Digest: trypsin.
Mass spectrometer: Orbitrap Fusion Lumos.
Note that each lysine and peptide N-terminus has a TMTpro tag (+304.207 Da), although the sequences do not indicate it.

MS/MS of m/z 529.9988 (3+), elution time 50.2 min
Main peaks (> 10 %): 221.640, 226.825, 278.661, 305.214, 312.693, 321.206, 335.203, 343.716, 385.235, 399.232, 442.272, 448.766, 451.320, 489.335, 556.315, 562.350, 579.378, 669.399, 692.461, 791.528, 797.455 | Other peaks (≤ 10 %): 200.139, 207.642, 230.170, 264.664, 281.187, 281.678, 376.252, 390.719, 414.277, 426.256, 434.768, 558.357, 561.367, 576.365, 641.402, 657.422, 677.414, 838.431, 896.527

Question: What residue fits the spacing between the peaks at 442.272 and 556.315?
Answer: Between the peaks lies a gap of 114.043, matching asparagine (N), for which the residue mass is 114.043.

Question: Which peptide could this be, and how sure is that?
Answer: HNIQVLQK
Reliability: 99%

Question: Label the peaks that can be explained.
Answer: b4(2+) (399.23); b2(2+) (278.66); y1 (451.32); b3(2+) (335.20); y2 (579.38); y3 (692.46); b2 (556.32); b1 (442.27); b3 (669.40); y2-17 (562.35); b5(2+) (448.77); y4 (791.53); b1(2+) (221.64); b4 (797.46); tag ion (305.21); b4-17(2+) (390.72); a3 (641.40); y2-17(2+) (281.68); y2-18 (561.37); a1 (414.28); b5 (896.53)